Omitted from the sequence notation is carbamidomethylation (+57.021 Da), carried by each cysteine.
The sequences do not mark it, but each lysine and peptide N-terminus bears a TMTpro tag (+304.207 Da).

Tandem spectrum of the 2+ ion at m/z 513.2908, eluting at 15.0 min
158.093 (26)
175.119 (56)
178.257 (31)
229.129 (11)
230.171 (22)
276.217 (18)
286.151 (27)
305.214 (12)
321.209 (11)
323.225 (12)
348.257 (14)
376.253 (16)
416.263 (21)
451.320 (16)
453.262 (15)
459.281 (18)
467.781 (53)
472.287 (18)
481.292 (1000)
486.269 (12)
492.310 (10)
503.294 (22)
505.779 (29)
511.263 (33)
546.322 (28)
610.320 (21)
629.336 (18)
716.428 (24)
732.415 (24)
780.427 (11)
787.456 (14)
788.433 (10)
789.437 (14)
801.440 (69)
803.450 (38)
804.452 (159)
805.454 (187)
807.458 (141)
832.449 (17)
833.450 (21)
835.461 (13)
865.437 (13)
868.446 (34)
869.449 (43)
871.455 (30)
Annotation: 175.12 [y1], 416.26 [y4], 503.29 [y5], 376.25 [b1], 610.32 [b3], 780.43 [b5], 158.09 [y1-NH3], 229.13 [y2-NH3], 286.15 [y3-NH3], 486.27 [y5-NH3], 546.32 [b3-CH4SO], 716.43 [b5-CH4SO], 833.45 [b6-H2O], 348.26 [a1], 481.29 [p-CH4SO++], 305.21 [intact tag]
Peptide call: AM[+15.9949]SIGAR (fairly high)
Monoisotopic mass: 1024.5660 Da
Backbone bonds with an ion: 5 of 6
Stretches of unproven order: I4-G5

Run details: The sample under study is from Mus musculus. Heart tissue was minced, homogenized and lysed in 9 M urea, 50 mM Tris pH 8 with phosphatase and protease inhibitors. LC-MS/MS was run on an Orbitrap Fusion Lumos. Sample details: material: heart. Protein digestion was performed with trypsin. The mass spectrometer used was Orbitrap Fusion Lumos, with HCD as the fragmentation method.